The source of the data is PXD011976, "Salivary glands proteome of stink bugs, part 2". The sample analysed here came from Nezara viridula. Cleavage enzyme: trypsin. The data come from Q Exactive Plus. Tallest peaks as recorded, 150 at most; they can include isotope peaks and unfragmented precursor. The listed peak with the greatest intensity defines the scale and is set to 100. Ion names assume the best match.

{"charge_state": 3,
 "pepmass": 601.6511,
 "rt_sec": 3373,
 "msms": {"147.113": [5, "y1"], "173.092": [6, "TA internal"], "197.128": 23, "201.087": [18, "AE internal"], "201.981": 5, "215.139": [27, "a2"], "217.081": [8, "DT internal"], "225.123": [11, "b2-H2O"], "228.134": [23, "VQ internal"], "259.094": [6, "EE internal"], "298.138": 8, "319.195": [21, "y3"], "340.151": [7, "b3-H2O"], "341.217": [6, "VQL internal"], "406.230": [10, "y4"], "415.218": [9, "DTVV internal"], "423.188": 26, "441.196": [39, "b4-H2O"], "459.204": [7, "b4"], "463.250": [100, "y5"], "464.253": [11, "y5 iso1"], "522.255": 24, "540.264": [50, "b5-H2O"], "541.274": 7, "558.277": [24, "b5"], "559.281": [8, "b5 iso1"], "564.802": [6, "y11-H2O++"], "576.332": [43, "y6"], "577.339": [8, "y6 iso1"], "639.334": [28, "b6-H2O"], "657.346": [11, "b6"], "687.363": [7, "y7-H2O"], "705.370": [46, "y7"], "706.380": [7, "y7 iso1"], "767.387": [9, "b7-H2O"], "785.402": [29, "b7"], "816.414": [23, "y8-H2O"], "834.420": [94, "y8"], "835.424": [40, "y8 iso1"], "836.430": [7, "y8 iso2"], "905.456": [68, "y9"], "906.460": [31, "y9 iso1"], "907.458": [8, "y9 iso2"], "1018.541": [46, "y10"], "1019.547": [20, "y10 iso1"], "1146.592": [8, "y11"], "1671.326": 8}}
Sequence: ELDTVVQLAEEIGSTAK, 99%
Formula: C77H131N19O30; Calculated monoisotopic mass: 1801.9309 Da; Precursor mass error: +0.3 ppm; Bond coverage: 12 of 16; Source protein: Coatomer subunit beta' (NEZAVI_LOCUS5957, A0A9P0ML86); Residues: 649-665; Organism: Nezara viridula